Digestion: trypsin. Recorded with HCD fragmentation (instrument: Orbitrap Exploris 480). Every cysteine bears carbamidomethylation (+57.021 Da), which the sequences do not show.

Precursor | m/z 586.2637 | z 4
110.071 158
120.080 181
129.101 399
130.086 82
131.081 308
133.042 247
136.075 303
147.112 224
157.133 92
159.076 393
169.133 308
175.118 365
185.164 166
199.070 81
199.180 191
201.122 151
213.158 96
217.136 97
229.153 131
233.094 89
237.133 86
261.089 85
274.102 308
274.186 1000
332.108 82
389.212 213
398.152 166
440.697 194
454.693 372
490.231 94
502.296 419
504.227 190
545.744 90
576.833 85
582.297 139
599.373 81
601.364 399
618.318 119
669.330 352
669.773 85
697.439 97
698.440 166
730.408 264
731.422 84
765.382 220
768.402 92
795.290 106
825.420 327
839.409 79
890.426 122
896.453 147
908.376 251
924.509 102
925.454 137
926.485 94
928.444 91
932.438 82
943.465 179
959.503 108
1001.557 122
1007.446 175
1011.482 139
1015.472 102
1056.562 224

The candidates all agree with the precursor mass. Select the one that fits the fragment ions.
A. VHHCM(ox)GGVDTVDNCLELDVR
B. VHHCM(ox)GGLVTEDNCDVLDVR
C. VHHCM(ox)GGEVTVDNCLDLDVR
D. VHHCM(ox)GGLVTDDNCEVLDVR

(D)

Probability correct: 99%
Peak identities: 110.071: imm(H), 133.042: imm(C(cam)), 175.118: y1, 237.133: b2, 274.186: y2, 332.108: int. TDD, 389.212: y3, 398.152: b7++, 454.693: b8++, 502.296: y4, 504.227: b9++, 545.744: b10-H2O++, 601.364: y5, 669.773: b12++, 730.408: y6, 795.290: b7, 890.426: y7, 908.376: b8, 1007.446: b9